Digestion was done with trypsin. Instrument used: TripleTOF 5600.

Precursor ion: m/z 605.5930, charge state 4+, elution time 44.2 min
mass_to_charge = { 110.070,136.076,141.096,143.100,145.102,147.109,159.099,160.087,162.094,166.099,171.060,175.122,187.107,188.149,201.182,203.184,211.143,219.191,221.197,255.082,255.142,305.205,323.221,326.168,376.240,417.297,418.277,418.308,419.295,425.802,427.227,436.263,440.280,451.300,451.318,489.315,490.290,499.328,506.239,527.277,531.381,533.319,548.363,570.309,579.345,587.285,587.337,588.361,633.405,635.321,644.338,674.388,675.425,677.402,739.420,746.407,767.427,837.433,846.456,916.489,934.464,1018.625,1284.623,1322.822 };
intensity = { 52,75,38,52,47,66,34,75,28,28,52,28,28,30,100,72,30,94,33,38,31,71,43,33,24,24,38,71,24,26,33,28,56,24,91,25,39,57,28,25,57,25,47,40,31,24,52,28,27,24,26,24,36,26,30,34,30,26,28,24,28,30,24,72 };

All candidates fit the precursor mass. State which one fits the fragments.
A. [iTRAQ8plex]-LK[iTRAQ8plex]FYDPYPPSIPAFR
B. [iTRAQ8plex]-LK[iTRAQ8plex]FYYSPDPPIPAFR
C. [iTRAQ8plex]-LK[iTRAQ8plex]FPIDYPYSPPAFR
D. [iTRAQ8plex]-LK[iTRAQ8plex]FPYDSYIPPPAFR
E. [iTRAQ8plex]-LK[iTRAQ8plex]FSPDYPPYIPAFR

The answer is C.

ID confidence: 99%
Marked peaks:
| m/z | ion |
|---|---|
| 136.076 | imm Y |
| 175.122 | y1 |
| 425.802 | b2++ |
| 499.328 | b3++ |
| 570.309 | y5-NH3 |
| 587.337 | y5 |
| 837.433 | y7 |
| 934.464 | y8 |
| 1322.822 | b6 |